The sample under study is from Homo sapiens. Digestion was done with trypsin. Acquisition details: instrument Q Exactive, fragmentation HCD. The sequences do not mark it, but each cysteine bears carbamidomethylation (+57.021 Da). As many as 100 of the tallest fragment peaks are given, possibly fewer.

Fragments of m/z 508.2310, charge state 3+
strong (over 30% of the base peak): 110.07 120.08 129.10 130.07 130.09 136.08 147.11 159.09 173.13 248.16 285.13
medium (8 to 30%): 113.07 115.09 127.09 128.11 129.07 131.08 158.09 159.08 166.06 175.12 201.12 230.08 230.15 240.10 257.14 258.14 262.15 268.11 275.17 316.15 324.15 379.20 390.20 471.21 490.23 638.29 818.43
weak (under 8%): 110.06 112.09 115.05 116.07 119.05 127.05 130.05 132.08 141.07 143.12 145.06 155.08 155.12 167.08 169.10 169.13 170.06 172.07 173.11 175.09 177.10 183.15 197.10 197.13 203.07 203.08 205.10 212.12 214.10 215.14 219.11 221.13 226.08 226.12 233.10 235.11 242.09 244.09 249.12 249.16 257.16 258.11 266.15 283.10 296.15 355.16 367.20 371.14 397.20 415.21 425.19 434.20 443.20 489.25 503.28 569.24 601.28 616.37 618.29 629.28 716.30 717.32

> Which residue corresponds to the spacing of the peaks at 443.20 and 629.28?
The match is tryptophan (W): gap 186.08, residue mass 186.08.

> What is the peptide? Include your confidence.
1. GTFHWSGNEQMTK	99%

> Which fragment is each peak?
110.07 (imm. H), 116.07 (y2-NH3(2+)), 120.08 (imm. F), 129.10 (y1-H2O), 130.09 (y1-NH3), 131.08 (a2), 141.07 (b2-H2O), 147.11 (y1), 159.08 (b2), 159.09 (imm. W), 230.15 (y2-H2O), 248.16 (y2), 379.20 (y3), 415.21 (a4), 425.19 (b4-H2O), 443.20 (b4), 471.21 (FHW internal), 489.25 (y4-H2O), 490.23 (y4-NH3), 618.29 (y5-H2O), 629.28 (b5)